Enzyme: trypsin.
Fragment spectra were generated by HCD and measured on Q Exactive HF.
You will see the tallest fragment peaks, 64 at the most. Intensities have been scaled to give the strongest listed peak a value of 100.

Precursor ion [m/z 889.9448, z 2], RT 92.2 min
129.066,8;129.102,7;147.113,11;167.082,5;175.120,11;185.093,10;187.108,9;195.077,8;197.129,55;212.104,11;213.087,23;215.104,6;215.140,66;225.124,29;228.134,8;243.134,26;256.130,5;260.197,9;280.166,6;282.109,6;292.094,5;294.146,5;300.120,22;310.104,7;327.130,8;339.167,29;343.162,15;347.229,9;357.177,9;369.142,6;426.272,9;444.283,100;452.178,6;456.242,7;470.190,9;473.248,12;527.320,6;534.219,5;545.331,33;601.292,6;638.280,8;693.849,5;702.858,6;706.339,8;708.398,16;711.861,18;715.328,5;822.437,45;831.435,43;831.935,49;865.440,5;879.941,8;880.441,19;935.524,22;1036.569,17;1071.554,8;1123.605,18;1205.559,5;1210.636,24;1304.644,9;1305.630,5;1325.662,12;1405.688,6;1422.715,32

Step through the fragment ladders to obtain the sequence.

In neutral form, the 2+ precursor at m/z 889.9448 has a mass of 1777.875 Da.

y ions, from the C-terminus, starting at water plus a proton (19.018):
y1 147.113: +128.095 = K
y2 260.197: +113.084 = L/I
y3 347.229: +87.032 = S
y4 444.283: +97.054 = P
y5 545.331: +101.048 = T
y6 708.398: +163.067 = Y
y7 822.437: +114.039 = N
y8 935.524: +113.087 = L/I
y9 1036.569: +101.045 = T
y10 1123.605: +87.036 = S
y11 1210.636: +87.031 = S
y12 1325.662: +115.026 = D
y13 1422.715: +97.053 = P
MH+ minus the last y ion: 356.17 = an unread stretch

b ladder (N-terminus first), start = proton (1.007):
b2 243.134: +242.127 = maybe E + L/I, or K + N; order not shown
b3 357.177: +114.043 = N

Sequence with mass gaps: [242.127]NPDSSTLNYTPSLK. Mass does not tell L from I, so L stands for either.

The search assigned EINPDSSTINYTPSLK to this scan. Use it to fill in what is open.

The gap of 242.127 is EI, calculated 242.127.
Its calculated mass is 1777.873 Da, and the precursor gives 1777.875.

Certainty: confident
Assigned peaks: y1 +K at 147.113; y2 +L at 260.197; y3 +S at 347.229; y4 +P at 444.283; y5 +T at 545.331; y6 +Y at 708.398; y7 +N at 822.437; y8 +I at 935.524; y9 +T at 1036.569; y10 +S at 1123.605; y11 +S at 1210.636; y12 +D at 1325.662; y13 +P at 1422.715; y13(2+) at 711.861; b2 +EI at 243.134; b3 +N at 357.177; y1-H2O at 129.102; y4-H2O at 426.272; y5-H2O at 527.320; y13-NH3 at 1405.688; y13-H2O(2+) at 702.858; b2-H2O at 225.124; b3-H2O at 339.167; b6-H2O at 638.280; a2 at 215.140; internal PS-H2O at 167.082; internal PS at 185.093; internal NP at 212.104; internal PD at 213.087; internal IN at 228.134; internal PDS-H2O at 282.109; internal PDS at 300.120; internal NPD at 327.130